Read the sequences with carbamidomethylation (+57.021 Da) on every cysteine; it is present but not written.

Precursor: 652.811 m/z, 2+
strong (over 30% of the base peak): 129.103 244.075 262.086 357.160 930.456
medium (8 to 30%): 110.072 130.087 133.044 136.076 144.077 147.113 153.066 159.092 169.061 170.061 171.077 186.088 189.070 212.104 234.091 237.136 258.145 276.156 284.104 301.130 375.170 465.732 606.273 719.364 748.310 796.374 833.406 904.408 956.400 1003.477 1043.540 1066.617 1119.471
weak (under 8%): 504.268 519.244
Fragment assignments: 930.456 (y8); 244.075 (b2-H2O); 262.086 (b2); 357.160 (b3-H2O); 129.103 (y1-H2O); 606.273 (y5); 234.091 (a2); 1043.540 (y9); 465.732 (y8++); 276.156 (y2); 147.113 (y1); 212.104 (int(PN)); 375.170 (b3); 133.044 (a1); 833.406 (y7); 258.145 (y2-H2O); 130.087 (y1-NH3); 719.364 (y6); 519.244 (y4)
Sequence: CTLPNISNEEK, very strong, 99%
Theoretical neutral mass: 1303.6078 Da | Backbone bonds with an ion: 8 of 10 | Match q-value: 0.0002 | Source protein: NADH:ubiquinone reductase (non-electrogenic) (PF3D7_0915000, Q8I302) | Neutral mass: 1303.607 Da

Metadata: Sample origin: Plasmodium falciparum 3D7. Sample details: strain: 3D7; material: gametocytes; extract: acid-extracted histones, in-gel digest. Digested with trypsin. Instrument = Q Exactive Plus.